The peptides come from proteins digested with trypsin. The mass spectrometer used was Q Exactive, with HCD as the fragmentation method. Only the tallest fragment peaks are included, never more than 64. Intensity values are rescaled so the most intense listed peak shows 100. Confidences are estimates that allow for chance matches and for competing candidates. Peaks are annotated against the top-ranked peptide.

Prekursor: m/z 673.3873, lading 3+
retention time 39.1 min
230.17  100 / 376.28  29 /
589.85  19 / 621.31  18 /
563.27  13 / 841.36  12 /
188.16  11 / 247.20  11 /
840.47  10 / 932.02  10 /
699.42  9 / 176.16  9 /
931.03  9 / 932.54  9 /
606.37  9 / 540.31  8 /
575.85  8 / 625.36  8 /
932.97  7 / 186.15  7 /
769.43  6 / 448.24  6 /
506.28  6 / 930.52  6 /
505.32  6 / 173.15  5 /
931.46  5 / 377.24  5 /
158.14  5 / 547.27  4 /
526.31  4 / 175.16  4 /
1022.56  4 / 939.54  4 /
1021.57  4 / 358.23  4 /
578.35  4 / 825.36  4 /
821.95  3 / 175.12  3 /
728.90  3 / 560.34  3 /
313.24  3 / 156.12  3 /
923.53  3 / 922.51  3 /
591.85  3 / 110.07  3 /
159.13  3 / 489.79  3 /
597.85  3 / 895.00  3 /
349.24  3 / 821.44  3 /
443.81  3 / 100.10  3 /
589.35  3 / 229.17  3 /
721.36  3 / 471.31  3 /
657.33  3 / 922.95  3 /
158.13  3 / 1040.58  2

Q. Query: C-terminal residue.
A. Lysine, i.e. K.

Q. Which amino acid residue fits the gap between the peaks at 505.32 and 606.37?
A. The step is 101.05; threonine (T) has residue mass 101.05 and matches it.

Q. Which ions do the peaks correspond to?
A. 376.28 = y1; 505.32 = y2; 606.37 = y3; 769.43 = y4; 840.47 = y5; 939.54 = y6; 1040.58 = y7; 699.42 = y8(2+); 377.24 = b1; 506.28 = b2; 621.31 = b3; 489.79 = b4(2+); 540.31 = b5(2+); 589.85 = b6(2+); 625.36 = b7(2+); 922.51 = y6-NH3; 1022.56 = y7-H2O; 349.24 = a1; 230.17 = tag ion

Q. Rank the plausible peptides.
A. (+229.16)-FEDK(+229.16)TVAYTEK(+229.16)
How sure: 99%

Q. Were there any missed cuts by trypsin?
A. The enzyme failed to cut after K4, giving a count of 1.

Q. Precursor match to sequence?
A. Calc. m/z 673.3853, error +3.0 ppm.

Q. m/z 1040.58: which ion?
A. m/z 1040.58 corresponds to y7, i.e. the last 7 residues (TVAYTEK), charge 1+.